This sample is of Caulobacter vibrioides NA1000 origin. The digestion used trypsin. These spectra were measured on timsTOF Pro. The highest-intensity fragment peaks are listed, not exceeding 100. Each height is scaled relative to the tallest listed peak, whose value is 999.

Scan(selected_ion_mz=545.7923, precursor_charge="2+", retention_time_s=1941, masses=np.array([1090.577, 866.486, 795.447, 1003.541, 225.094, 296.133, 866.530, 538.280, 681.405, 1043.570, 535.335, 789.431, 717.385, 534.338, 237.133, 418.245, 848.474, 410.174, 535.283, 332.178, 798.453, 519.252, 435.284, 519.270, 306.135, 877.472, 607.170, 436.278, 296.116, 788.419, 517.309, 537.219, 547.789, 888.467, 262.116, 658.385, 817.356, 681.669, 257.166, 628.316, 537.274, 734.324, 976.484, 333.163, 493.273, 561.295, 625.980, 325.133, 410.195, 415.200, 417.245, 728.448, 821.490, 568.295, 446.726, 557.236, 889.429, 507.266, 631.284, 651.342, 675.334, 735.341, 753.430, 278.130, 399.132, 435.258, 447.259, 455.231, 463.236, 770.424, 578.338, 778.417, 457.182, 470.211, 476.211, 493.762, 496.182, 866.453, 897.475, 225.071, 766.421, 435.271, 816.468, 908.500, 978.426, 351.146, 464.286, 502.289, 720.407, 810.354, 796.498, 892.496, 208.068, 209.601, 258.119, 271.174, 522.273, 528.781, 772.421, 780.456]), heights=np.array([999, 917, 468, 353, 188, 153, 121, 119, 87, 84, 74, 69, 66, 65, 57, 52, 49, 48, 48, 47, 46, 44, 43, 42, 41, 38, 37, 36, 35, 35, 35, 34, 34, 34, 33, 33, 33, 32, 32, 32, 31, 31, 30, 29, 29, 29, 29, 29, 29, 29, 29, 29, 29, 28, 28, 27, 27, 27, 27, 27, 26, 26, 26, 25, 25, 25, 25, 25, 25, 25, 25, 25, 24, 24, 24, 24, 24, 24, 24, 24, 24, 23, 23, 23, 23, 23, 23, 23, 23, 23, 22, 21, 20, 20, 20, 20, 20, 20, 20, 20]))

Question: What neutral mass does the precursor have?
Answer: 1089.570 Da, i.e. (m/z − 1.00728) × 2.

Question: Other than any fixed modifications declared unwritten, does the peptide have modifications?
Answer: No, none.

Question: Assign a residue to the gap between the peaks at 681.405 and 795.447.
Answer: The spacing comes out at 114.042. That corresponds to asparagine (N), residue mass 114.043.

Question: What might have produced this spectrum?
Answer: SHANFVFLR, near certain

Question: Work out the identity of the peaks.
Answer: 225.09: b2, 262.12: int NF, 271.17: y2-NH3, 296.13: b3, 410.17: b4, 418.25: y3-NH3, 435.27: y3, 470.21: int HANF, 493.76: y8-NH3(2+), 517.31: y4-NH3, 534.34: y4, 537.27: prec-NH3(2+), 557.24: b5, 681.41: y5, 778.42: y6-NH3, 795.45: y6, 866.49: y7, 1003.54: y8, 1090.58: prec